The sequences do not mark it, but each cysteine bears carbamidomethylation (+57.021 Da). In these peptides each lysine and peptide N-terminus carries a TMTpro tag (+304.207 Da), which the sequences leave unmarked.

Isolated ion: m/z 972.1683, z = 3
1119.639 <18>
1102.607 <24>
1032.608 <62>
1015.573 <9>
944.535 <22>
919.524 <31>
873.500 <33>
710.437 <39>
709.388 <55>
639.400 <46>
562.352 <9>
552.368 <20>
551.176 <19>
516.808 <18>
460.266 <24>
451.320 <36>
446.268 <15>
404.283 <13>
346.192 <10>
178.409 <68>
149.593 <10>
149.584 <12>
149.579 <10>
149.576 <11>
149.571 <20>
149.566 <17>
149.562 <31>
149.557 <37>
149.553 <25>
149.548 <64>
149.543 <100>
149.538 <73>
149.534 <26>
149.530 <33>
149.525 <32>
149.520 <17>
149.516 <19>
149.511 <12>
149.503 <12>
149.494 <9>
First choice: VASM[Oxidation]PLISSTCDMVSAAYASTK
Estimated probability: 99%
Runners-up: none
Modified residues: oxidation on M4; Bond coverage: 14 of 21; Neutral mass: 2913.483 Da
Peak labels:
* 404.283 = b1
* 451.320 = y1
* 552.368 = y2
* 562.352 = b3
* 639.400 = y3
* 709.388 = b4
* 710.437 = y4
* 873.500 = y5
* 919.524 = b6
* 944.535 = y6
* 1015.573 = y7
* 1032.608 = b7
* 1102.607 = y8
* 1119.639 = b8

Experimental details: The sample was taken from Homo sapiens. Experimental condition: strain: HCT116; material: cell lysate; extract: soluble fraction after 48-58 °C heat gradient; multiplexed treatments: water control, O-acetyl-ADP-ribose, ADP-ribose, nicotinamide, NAD, AMP (1 mM each). Digested with trypsin. Instrument = Orbitrap Fusion Lumos; fragmentation = HCD.